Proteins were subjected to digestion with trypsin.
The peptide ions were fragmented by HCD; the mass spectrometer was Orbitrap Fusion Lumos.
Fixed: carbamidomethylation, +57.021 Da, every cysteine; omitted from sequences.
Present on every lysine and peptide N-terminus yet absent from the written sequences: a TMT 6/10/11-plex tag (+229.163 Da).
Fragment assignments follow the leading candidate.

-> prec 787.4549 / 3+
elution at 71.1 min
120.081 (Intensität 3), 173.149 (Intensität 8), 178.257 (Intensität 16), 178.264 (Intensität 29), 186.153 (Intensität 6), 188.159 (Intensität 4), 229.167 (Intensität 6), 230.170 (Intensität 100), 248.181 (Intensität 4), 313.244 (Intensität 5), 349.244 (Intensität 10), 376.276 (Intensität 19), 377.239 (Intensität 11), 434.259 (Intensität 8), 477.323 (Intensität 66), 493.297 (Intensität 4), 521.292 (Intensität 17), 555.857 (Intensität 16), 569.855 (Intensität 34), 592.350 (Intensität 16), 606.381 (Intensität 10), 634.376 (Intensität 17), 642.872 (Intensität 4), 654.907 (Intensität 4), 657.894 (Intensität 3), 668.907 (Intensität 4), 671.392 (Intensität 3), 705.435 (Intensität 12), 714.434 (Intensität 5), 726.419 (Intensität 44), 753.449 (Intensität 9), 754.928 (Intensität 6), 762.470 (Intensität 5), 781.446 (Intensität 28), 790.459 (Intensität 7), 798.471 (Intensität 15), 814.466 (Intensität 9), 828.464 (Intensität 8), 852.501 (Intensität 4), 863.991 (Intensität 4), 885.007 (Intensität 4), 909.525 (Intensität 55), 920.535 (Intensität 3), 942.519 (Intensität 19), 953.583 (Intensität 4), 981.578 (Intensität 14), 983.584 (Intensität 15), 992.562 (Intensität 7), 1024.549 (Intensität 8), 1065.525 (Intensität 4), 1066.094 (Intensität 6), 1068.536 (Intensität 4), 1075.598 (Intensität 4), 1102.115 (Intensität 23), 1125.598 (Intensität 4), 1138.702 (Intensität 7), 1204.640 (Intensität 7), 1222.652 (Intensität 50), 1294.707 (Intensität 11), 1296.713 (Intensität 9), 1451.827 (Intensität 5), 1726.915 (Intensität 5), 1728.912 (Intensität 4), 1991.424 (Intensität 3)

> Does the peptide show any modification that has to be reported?
No reportable modification.

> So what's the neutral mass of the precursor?
Subtract 1.00728 from the m/z and multiply the result by 3: 2359.343 Da.

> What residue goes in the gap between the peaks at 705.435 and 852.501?
The gap equals 147.066 and corresponds to phenylalanine (F), which has a residue mass of 147.068.

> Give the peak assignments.
mz,ion
120.081,immonium F
230.170,cleaved tag
349.244,a1
376.276,y1
377.239,b1
434.259,b2
477.323,y2
493.297,a3
521.292,b3
569.855,b6++
592.350,y3
606.381,a4
634.376,b4
668.907,b8++
671.392,internal KPTD
705.435,y4
726.419,b9++
753.449,a5
754.928,b10++
781.446,b5
790.459,y10++
828.464,b11++
852.501,y5
863.991,y11++
885.007,b12++
909.525,y6
920.535,y12++
942.519,b13++
992.562,y14++
1024.549,y7
1125.598,y8
1138.702,b6
1204.640,y9-H2O
1222.652,y9
1451.827,b9

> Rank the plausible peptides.
FGSLFKPTDGFLDTK (confidence 0.99)